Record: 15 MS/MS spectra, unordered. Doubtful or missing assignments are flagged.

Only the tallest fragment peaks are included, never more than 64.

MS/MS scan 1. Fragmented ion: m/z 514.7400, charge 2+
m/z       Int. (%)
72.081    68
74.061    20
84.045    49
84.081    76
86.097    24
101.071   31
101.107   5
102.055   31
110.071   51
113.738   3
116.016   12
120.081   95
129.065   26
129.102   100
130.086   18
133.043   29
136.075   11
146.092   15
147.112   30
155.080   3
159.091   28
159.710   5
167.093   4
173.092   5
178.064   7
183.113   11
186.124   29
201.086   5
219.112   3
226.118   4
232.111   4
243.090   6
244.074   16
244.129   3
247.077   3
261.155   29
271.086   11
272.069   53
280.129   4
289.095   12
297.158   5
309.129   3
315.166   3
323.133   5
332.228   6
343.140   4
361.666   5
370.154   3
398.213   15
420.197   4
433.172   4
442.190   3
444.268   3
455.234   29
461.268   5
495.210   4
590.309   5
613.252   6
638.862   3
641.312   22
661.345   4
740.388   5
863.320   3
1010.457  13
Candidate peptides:
1. QC(cam)VWGHNK [0.99]
Labelled peaks: imm(V) at 72.08, imm(Q-NH3) at 84.05, imm(K-NH3) at 84.08, a1 at 101.07, imm(K) at 101.11, imm(H) at 110.07, y1-H2O at 129.10, y1-NH3 at 130.09, imm(C(cam)) at 133.04, y1 at 147.11, imm(W) at 159.09, y2-NH3 at 244.13, y2 at 261.16, b2-H2O at 271.09, b2-NH3 at 272.07, b2 at 289.10, internal GHN at 309.13, b3-H2O at 370.15, y3 at 398.21, b7-NH3++ at 433.17, y4 at 455.23, internal WGHN at 495.21, b5-H2O at 613.25, y5 at 641.31, y6 at 740.39

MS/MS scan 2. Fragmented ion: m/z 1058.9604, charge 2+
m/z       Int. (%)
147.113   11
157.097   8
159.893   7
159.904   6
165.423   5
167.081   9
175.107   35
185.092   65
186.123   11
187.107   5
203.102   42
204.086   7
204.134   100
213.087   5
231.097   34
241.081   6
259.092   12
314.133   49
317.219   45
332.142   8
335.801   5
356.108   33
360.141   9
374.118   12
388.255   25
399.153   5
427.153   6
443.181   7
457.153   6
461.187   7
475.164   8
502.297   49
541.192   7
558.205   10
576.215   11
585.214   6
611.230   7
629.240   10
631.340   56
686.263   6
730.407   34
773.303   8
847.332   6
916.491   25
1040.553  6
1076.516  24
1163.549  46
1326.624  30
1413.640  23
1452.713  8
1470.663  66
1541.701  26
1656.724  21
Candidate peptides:
1. TTEEDAGSYSC(cam)WVENAIGK [0.99]
Labelled peaks: y1 at 147.11, a2 at 175.11, b2-H2O at 185.09, y2-H2O at 186.12, y2-NH3 at 187.11, b2 at 203.10, y2 at 204.13, internal TE-H2O at 213.09, internal TE at 231.10, internal EE-H2O at 241.08, internal EE at 259.09, b3-H2O at 314.13, y3 at 317.22, b3 at 332.14, internal EED-H2O at 356.11, internal TEE at 360.14, internal EED at 374.12, y4 at 388.26, b4-H2O at 443.18, b4 at 461.19, internal TEED at 475.16, y5 at 502.30, b5-H2O at 558.21, b5 at 576.22, b6-H2O at 629.24, y6 at 631.34, b7-H2O at 686.26, y7 at 730.41, y8 at 916.49, y9 at 1076.52, y10 at 1163.55, y11 at 1326.62, y12 at 1413.64, y13 at 1470.66, y14 at 1541.70, y15 at 1656.72

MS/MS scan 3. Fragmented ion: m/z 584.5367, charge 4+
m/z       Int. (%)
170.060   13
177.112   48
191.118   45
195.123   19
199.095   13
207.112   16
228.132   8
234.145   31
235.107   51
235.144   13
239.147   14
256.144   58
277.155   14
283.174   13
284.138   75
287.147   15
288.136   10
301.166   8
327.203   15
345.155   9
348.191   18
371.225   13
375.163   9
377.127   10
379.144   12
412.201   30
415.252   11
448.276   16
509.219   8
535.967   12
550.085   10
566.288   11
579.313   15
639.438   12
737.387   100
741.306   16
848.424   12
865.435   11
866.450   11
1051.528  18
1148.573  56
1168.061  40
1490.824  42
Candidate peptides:
1. AFC(cam)SFQIYAVPWQGTMTLSK [0.90]
Labelled peaks: a2 at 191.12, y2 at 234.15, internal IYA at 348.19, b3 at 379.14, internal PWQ at 412.20, y4 at 448.28, y10-NH3++ at 566.29, y5 at 579.31, y7 at 737.39, b6 at 741.31, y8-NH3 at 848.42, y8 at 865.44, y9 at 1051.53, y10 at 1148.57, prec++ at 1168.06

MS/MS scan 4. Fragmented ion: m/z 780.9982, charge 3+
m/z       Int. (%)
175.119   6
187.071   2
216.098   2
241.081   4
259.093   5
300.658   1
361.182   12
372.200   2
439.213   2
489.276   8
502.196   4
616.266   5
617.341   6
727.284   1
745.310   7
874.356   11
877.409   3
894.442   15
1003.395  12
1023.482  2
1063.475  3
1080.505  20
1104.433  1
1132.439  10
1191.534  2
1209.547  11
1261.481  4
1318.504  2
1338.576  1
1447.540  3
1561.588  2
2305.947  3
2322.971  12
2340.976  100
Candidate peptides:
1. SQREDEEEEEGENYQKGER [0.99]
Labelled peaks: y1 at 175.12, internal EG at 187.07, b2 at 216.10, internal EE-H2O at 241.08, internal EE at 259.09, y5-NH3++ at 300.66, y3 at 361.18, b3 at 372.20, y7-NH3++ at 439.21, y4 at 489.28, b5 at 616.27, y5 at 617.34, b6 at 745.31, b7 at 874.36, y7-NH3 at 877.41, y7 at 894.44, b8 at 1003.40, y8 at 1023.48, y9-NH3 at 1063.48, y9 at 1080.51, b9 at 1132.44, y10-H2O at 1191.53, y10 at 1209.55, b10 at 1261.48, b11 at 1318.50, b12 at 1447.54, b13 at 1561.59, prec at 2340.98

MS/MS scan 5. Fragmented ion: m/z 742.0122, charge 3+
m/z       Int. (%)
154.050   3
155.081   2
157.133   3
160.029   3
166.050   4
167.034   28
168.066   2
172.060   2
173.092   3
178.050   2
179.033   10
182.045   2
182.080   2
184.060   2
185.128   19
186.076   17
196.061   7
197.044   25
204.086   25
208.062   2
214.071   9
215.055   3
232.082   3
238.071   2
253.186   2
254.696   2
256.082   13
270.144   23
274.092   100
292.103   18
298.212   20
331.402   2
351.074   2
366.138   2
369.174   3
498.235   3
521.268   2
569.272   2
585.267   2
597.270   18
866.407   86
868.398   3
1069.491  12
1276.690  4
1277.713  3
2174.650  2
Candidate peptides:
1. (ac)-EYTGSKYIGEYVDGRMEGK [0.55]
2. EYTGSKYIGEYVDGRMEGK(ac) [0.05]
The fragments leave the site open.
Labelled peaks (best match): b1 at 172.06, y15++ at 866.41

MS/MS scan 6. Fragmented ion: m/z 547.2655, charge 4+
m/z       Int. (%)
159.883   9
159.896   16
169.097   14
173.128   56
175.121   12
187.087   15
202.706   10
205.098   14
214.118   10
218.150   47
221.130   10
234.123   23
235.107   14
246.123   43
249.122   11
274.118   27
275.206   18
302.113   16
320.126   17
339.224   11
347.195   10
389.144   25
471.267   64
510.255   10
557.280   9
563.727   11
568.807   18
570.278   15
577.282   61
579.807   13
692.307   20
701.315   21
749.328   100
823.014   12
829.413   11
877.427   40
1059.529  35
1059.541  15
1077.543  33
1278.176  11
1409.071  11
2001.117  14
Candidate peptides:
1. KLYHSEAFTVNFGDTEEAK [0.90]
Labelled peaks: y2 at 218.15, internal FGD at 320.13, y3 at 347.20, y5 at 577.28, b10-H2O++ at 579.81, y6 at 692.31, y7 at 749.33, b7 at 829.41, b9-H2O at 1059.53, b9 at 1077.54

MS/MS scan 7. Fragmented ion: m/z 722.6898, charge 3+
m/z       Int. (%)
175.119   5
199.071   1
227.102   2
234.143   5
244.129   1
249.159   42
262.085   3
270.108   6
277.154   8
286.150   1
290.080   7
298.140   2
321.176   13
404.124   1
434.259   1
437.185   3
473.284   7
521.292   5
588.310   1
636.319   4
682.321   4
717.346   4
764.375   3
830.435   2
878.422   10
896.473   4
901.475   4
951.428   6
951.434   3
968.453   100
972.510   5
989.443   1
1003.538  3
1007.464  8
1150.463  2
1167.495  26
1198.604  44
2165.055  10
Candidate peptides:
1. RREEGAPGDPEAALEDNLAR [0.90]
Labelled peaks: y1 at 175.12, internal PE at 227.10, internal PGD at 270.11, b4++ at 286.15, internal PEA at 298.14, y4 at 473.28, y5 at 588.31, b6-NH3 at 682.32, y6 at 717.35, y7 at 830.44, y8 at 901.48, b9-NH3 at 951.43, b9 at 968.45, y9 at 972.51, y11 at 1198.60

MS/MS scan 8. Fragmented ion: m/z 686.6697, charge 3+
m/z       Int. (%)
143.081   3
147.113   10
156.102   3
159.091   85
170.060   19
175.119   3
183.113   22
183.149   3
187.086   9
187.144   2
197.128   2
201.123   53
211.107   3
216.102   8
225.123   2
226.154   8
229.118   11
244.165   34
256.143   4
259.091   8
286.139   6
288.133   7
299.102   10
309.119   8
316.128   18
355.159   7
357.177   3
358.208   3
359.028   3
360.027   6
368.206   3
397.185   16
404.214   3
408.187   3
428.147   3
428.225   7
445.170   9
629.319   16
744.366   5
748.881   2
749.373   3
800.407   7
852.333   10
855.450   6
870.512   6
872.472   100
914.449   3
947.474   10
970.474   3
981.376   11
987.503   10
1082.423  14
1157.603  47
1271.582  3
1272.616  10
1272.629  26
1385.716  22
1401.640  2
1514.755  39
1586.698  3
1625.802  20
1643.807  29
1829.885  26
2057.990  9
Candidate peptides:
1. EVWEELDGLDPNRFNPK [0.99]
Labelled peaks: y1 at 147.11, imm(W) at 159.09, a2 at 201.12, b2-H2O at 211.11, y2-H2O at 226.15, b2 at 229.12, y2 at 244.17, internal EE at 259.09, internal LDG at 286.14, internal WE-CO at 288.13, internal WE at 316.13, y3 at 358.21, internal PNR at 368.21, b3-H2O at 397.19, y7-NH3++ at 428.23, internal WEE at 445.17, y13-H2O++ at 748.88, y13-NH3++ at 749.37, y7-NH3 at 855.45, y7 at 872.47, y8-NH3 at 970.47, y8 at 987.50, y10 at 1157.60, y11 at 1272.63, y12 at 1385.72, y13 at 1514.76, y14-H2O at 1625.80, y14 at 1643.81, y15 at 1829.89, prec at 2057.99

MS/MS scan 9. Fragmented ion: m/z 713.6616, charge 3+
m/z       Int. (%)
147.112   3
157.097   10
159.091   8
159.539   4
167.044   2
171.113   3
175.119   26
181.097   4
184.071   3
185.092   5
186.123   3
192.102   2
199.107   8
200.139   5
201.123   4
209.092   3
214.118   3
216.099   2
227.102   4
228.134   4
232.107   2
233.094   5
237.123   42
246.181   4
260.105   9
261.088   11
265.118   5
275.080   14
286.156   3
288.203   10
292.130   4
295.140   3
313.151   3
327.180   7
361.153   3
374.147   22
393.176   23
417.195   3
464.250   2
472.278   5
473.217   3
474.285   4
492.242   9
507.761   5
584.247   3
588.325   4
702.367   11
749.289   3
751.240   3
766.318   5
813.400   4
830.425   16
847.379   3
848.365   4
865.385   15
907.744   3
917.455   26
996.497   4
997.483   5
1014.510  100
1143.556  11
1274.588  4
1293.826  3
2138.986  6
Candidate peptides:
1. TYQVC(cam)NVMEPSQNNWLR [0.99]
Labelled peaks: internal PS-CO at 157.10, imm(W) at 159.09, y1 at 175.12, internal PS at 185.09, internal NV-CO at 186.12, internal EP-CO at 199.11, internal QV-CO at 200.14, internal EP-H2O at 209.09, internal NV at 214.12, internal SQ at 216.10, internal EP at 227.10, internal QV at 228.13, internal ME-CO at 233.09, a2 at 237.12, internal VC(cam) at 260.11, internal ME at 261.09, b2 at 265.12, internal C(cam)N at 275.08, y4-NH3++ at 286.16, y2 at 288.20, internal YQ at 292.13, internal PSQ-H2O at 295.14, internal PSQ at 313.15, internal VC(cam)N at 374.15, b3 at 393.18, a4 at 464.25, internal VC(cam)NV at 473.22, y3 at 474.29, b4 at 492.24, y8++ at 507.76, y4 at 588.33, y5 at 702.37, b6-NH3 at 749.29, b6 at 766.32, y6-NH3 at 813.40, y6 at 830.43, b7-H2O at 847.38, b7-NH3 at 848.37, b7 at 865.39, y7 at 917.46, y8-H2O at 996.50, y8-NH3 at 997.48, y8 at 1014.51, y9 at 1143.56, y10 at 1274.59, prec at 2138.99

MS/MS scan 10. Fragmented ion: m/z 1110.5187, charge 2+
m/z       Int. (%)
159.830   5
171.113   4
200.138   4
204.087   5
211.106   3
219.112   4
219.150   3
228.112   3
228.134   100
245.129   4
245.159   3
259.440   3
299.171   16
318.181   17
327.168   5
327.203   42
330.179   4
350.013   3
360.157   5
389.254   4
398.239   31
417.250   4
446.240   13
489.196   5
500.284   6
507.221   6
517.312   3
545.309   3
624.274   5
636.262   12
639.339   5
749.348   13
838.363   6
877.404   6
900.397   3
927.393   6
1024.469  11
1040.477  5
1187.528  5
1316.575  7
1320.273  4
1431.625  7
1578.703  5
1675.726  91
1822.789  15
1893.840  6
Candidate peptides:
1. VQVAFPFDEYFQIEC(cam)EAK [0.99]
Labelled peaks: internal VA at 171.11, a2 at 200.14, b2-NH3 at 211.11, internal AF at 219.11, b2 at 228.13, internal FP at 245.13, internal QVA at 299.17, internal VAF at 318.18, b3 at 327.20, internal PFD at 360.16, b4 at 398.24, internal QVAF at 446.24, internal PFDE at 489.20, y4 at 507.22, a5 at 517.31, b5 at 545.31, y5 at 636.26, y6 at 749.35, y13++ at 838.36, y7 at 877.40, y8 at 1024.47, y9 at 1187.53, y10 at 1316.58, y11 at 1431.63, y12 at 1578.70, y13 at 1675.73, y14 at 1822.79, y15 at 1893.84

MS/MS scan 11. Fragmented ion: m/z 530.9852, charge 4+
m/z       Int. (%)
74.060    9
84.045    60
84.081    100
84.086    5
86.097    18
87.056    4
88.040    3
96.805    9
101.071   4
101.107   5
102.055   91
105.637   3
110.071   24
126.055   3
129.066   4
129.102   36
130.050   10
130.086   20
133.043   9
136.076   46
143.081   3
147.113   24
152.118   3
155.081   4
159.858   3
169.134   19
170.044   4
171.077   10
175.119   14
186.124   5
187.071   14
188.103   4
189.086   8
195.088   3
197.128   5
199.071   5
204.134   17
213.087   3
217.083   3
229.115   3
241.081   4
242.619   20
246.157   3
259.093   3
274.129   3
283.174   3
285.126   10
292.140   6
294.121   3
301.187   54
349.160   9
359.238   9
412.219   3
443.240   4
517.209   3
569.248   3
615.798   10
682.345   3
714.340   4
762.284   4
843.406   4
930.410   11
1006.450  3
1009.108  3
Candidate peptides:
1. M(ox)AHGYGEESEEERGLEPGK [0.90]
Labelled peaks: y1++ at 74.06, imm(E-H2O) at 84.05, imm(K-NH3) at 84.08, imm(L/I) at 86.10, imm(K) at 101.11, imm(E) at 102.06, imm(H) at 110.07, y1-H2O at 129.10, y1-NH3 at 130.09, imm(Y) at 136.08, y1 at 147.11, b2-CH4SO at 155.08, y2-H2O at 186.12, y2 at 204.13, y3-H2O at 283.17, b3-CH4SO at 292.14, y3 at 301.19, b4-CH4SO at 349.16, y4-H2O at 412.22, y8++ at 443.24, b6-CH4SO at 569.25, y11++ at 615.80, b7 at 762.28

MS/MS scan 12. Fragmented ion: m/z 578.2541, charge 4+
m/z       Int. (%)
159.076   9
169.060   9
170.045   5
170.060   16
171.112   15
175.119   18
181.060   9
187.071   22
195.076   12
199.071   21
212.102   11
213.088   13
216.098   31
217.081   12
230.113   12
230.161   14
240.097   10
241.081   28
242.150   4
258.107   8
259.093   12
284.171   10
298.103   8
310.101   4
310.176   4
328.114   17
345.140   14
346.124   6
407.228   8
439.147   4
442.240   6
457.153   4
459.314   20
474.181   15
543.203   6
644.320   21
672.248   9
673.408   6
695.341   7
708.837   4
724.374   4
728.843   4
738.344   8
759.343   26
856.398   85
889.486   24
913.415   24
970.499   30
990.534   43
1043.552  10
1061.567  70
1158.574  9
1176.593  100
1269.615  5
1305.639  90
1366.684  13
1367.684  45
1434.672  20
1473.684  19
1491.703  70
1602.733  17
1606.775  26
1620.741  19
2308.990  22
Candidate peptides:
1. SQEESEEGEEDATSEVDKRR [0.99]
Labelled peaks: internal EG-CO at 159.08, internal EG-H2O at 169.06, y1 at 175.12, internal EG at 187.07, b2-NH3 at 199.07, b2 at 216.10, internal ES at 217.08, internal QE-CO at 230.11, y3++ at 230.16, internal QE-H2O at 240.10, internal EE-H2O at 241.08, internal QE at 258.11, internal EE at 259.09, b3-NH3 at 328.11, b3 at 345.14, internal EES at 346.12, b4-NH3 at 457.15, y3 at 459.31, b4 at 474.18, b5-H2O at 543.20, y11-H2O++ at 644.32, b6-H2O at 672.25, y5 at 673.41, y12-H2O++ at 708.84, y7 at 889.49, y8 at 990.53, y9-H2O at 1043.55, y9 at 1061.57, y10-H2O at 1158.57, y10 at 1176.59, y11 at 1305.64, y12 at 1434.67, y13-H2O at 1473.68, y13 at 1491.70, y14-H2O at 1602.73, y14 at 1620.74

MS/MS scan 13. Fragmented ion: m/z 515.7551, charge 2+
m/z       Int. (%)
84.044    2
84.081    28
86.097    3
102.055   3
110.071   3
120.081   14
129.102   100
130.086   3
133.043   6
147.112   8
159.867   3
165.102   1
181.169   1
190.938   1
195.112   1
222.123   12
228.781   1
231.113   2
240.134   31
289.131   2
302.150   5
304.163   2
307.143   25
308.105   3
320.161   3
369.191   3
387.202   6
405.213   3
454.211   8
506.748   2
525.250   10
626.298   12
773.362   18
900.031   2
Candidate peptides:
1. EKFTAFC(cam)K [0.99]
Labelled peaks: imm(E-H2O) at 84.04, imm(K-NH3) at 84.08, a1 at 102.06, imm(F) at 120.08, y1-H2O at 129.10, y1-NH3 at 130.09, imm(C(cam)) at 133.04, y1 at 147.11, b2-H2O at 240.13, y2-H2O at 289.13, internal FTA-H2O at 302.15, y2 at 307.14, internal FC(cam) at 308.11, internal FTA at 320.16, b3-H2O at 387.20, b3 at 405.21, y3 at 454.21, prec-H2O++ at 506.75, y4 at 525.25, y5 at 626.30, y6 at 773.36

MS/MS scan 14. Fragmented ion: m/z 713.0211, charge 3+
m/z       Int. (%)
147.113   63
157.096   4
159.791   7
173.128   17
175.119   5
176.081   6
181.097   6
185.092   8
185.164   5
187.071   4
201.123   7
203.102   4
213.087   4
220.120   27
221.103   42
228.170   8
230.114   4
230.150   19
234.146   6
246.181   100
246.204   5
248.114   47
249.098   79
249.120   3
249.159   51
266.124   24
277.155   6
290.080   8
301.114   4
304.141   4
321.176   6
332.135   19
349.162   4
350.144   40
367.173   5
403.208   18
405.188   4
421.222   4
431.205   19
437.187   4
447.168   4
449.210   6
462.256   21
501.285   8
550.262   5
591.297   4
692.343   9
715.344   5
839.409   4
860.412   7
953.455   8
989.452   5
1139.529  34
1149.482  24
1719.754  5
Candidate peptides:
1. QHTVTTTTKGENFTETDVK [0.99]
Labelled peaks: y1 at 147.11, internal TV-CO at 173.13, internal TT-H2O at 185.09, internal GE at 187.07, internal TV at 201.12, internal TT at 203.10, y2-H2O at 228.17, internal TK at 230.15, y2 at 246.18, b2-H2O at 248.11, b2-NH3 at 249.10, internal FT at 249.12, b2 at 266.12, internal GEN at 301.11, b3-H2O at 349.16, b3-NH3 at 350.14, b3 at 367.17, internal TETD at 447.17, b4-NH3 at 449.21, y4 at 462.26, b5-NH3 at 550.26, y5 at 591.30, y6 at 692.34, y7 at 839.41, y8 at 953.46, y10 at 1139.53

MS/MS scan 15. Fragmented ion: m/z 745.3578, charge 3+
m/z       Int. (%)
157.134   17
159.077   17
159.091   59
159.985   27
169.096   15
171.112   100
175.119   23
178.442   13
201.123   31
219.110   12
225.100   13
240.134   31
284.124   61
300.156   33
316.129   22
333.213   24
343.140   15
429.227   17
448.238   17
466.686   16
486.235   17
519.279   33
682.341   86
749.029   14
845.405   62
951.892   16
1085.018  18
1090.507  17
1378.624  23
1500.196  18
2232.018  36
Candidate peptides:
1. GLEWVSAISGSGGSTYYADSVK [0.90]
Labelled peaks: internal SA at 159.08, imm(W) at 159.09, b2 at 171.11, internal IS at 201.12, b3 at 300.16, internal EW at 316.13, y3 at 333.21, y4 at 448.24, b4 at 486.24, y5 at 519.28, y6 at 682.34, y7 at 845.41, y10 at 1090.51, y14 at 1378.62

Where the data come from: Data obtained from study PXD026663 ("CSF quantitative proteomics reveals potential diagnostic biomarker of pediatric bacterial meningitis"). The sample was sourced from Homo sapiens. The peptides result from digestion with trypsin. The measurements were made on Q Exactive. The peak lists were processed by MaxQuant, which moves fragments of known charge to their 1+ m/z.